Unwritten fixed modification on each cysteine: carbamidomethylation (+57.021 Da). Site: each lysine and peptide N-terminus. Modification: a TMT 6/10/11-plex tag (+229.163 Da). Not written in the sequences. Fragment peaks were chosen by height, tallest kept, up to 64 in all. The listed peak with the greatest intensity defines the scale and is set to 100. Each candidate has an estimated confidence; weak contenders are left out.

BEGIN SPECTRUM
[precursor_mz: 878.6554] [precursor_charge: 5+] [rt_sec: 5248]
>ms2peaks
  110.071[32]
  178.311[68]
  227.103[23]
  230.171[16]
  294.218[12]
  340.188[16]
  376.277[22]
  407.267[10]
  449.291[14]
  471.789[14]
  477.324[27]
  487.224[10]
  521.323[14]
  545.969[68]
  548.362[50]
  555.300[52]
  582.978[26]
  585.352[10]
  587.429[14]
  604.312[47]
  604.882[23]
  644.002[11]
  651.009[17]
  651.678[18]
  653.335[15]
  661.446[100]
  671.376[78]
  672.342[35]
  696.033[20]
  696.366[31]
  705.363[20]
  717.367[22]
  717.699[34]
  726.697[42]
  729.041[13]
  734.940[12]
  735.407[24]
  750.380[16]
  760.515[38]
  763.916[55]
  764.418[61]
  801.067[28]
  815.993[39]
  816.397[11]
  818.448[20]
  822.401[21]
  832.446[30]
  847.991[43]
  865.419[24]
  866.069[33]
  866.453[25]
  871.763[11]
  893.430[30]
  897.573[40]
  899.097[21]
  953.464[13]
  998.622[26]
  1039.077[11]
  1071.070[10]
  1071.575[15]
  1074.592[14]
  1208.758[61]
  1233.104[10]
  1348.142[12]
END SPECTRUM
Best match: unknown
Precursor neutral mass: 4388.241 Da

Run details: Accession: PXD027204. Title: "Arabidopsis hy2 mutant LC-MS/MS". The biological source of the sample is Arabidopsis thaliana. The study asks how the phytochromobilin synthase gene HY2 takes part in the salt stress response of Arabidopsis. Seedlings of wild type (Col-4) and the hy2 mutant were treated with 200 mM NaCl or water (mock) for 5 h. Proteins were compared by TMT6-labelled quantitative proteomics with peptide pre-fractionation. The sample: strain: Col-4; material: seedlings; genotype: wild type; medium: half-strength Murashige and Skoog, 1% sucrose, agar; fraction: 5. For digestion, trypsin was used. MS2 spectra: HCD, acquired on Orbitrap Fusion Lumos.